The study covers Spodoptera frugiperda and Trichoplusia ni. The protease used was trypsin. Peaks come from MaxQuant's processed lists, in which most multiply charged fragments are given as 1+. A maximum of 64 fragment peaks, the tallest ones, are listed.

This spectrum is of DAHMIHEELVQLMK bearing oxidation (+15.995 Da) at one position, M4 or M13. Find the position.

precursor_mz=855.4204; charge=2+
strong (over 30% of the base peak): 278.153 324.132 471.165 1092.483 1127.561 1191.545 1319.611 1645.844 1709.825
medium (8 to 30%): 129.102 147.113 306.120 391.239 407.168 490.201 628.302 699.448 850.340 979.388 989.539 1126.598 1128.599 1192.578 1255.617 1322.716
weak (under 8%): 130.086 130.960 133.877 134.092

The answer is M4, corresponding to DAHM(ox)IHEELVQLMK. The site that agrees with y(2) at 278.153, b(4) at 471.165 and b(9) at 1092.483 is M4 and not M13.

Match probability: 0.99
Assigned peaks: {"1709.83": "prec", "1092.48": "b(9)", "324.13": "b(3)", "471.17": "b(4)", "278.15": "y(2)", "1191.55": "b(10)", "1319.61": "b(11)", "1126.60": "y(9)", "979.39": "b(8)", "490.20": "b(8)++", "147.11": "y(1)", "391.24": "y(3)", "1322.72": "y(11)-CH4SO", "407.17": "b(4)-CH4SO", "129.10": "y(1)-H2O", "989.54": "y(8)", "850.34": "b(7)", "306.12": "b(3)-H2O", "130.09": "y(1)-NH3"}